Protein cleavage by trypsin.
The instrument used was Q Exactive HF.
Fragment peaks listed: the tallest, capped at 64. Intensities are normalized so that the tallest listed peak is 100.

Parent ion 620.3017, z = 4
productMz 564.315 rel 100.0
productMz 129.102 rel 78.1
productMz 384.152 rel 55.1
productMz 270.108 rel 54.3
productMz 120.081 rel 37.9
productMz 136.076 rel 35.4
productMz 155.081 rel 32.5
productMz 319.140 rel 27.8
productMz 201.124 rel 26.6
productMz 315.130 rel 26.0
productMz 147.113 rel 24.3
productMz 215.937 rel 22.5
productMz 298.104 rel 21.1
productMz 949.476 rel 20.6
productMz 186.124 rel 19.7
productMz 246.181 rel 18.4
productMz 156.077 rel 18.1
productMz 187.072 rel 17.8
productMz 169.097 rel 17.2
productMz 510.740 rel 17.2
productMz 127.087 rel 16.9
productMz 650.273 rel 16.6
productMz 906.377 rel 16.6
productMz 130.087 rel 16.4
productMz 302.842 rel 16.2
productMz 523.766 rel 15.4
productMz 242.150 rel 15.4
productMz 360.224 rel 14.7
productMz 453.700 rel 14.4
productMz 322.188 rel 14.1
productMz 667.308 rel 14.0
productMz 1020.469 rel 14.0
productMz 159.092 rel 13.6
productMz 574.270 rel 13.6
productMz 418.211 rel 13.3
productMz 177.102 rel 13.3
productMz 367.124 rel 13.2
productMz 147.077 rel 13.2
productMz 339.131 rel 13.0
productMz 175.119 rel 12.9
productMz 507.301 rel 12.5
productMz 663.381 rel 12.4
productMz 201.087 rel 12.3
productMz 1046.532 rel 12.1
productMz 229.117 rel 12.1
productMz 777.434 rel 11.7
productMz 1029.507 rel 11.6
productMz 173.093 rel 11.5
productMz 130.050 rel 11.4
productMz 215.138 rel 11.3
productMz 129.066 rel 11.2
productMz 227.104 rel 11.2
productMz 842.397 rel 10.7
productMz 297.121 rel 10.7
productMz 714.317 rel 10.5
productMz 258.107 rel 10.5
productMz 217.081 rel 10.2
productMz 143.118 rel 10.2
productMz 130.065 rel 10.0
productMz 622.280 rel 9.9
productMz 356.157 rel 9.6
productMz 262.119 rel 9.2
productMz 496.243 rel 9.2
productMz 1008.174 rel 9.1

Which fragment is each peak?
y1 (147.113), y2 (246.181), y3 (360.224), y4 (507.301), y5 (564.315), y6 (663.381), y7 (777.434), y9 (949.476), y10 (1046.532), y10²⁺ (523.766), b2 (229.117), b5 (650.273), b7 (906.377), b7²⁺ (453.700), b9²⁺ (574.270), b11²⁺ (667.308), y1-H2O (129.102), y1-NH3 (130.087), y10-NH3 (1029.507), b15-H2O²⁺ (842.397), a2 (201.124), a5 (622.280), internal PGD (270.108), internal QEG-H2O (297.121), internal QEG (315.130), internal GFN (319.140), internal PGDN (384.152), internal NVGF (418.211), imm. F (120.081)

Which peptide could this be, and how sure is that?
#1 VEM(ox)HHQQLQEGVPGDNVGFNVK: 98%

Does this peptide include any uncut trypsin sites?
Count: 0.

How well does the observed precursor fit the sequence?
Since the calculated m/z is 620.3012, the error works out to +0.8 ppm.

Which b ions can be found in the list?
b2, b5, b7, b9 and b11.